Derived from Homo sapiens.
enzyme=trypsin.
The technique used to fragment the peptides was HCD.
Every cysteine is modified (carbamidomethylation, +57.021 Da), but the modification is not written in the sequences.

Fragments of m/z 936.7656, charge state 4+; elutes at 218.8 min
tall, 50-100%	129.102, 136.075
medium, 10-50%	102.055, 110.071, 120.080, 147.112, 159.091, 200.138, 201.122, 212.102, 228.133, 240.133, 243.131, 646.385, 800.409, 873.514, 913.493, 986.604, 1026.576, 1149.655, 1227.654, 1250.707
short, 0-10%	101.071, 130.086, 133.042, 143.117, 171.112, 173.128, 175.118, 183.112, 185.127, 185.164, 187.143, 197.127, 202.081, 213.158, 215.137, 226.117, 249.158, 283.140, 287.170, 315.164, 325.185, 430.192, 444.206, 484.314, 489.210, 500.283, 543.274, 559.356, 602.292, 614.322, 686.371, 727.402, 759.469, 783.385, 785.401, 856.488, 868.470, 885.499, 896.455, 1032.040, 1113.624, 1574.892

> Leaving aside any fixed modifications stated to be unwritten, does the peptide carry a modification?
No.

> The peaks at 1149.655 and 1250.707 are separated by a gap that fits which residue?
A difference of 101.052 is observed; it matches threonine (T), residue mass 101.048.

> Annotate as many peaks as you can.
  102.055 immonium E
  129.102 y1-H2O
  130.086 y1-NH3
  133.042 immonium C(cam)
  136.075 immonium Y
  143.117 int(GL-CO)
  147.112 y1
  171.112 int(GL)
  173.128 int(LS-CO)
  183.112 int(LS-H2O)
  185.127 int(LA)
  185.164 int(VL-CO)
  187.143 int(LT-CO)
  197.127 int(LT-H2O)
  200.138 int(NI-CO)
  201.122 int(LS)
  202.081 int(SGG)
  212.102 int(PN)
  213.158 int(VL)
  215.137 int(LT)
  228.133 int(NI)
  243.131 int(LE)
  315.164 int(NLS)
  325.185 int(PNL)
  430.192 int(LSDN)
  484.314 b4
  489.210 int(AEKC)
  559.356 y5
  614.322 b12++
  646.385 y6
  686.371 b6
  759.469 y7
  783.385 b7-NH3
  800.409 b7
  856.488 y8-NH3
  868.470 b17-NH3++
  873.514 y8
  885.499 a8
  896.455 b8-NH3
  913.493 b8
  986.604 y9
  1026.576 b9
  1032.040 y18++
  1113.624 b10
  1149.655 y10
  1227.654 b12
  1250.707 y11
  1574.892 y14

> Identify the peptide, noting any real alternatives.
KLELSDNIISGGLEVLAEKCPNLTYLNLSGNKIK (almost certain)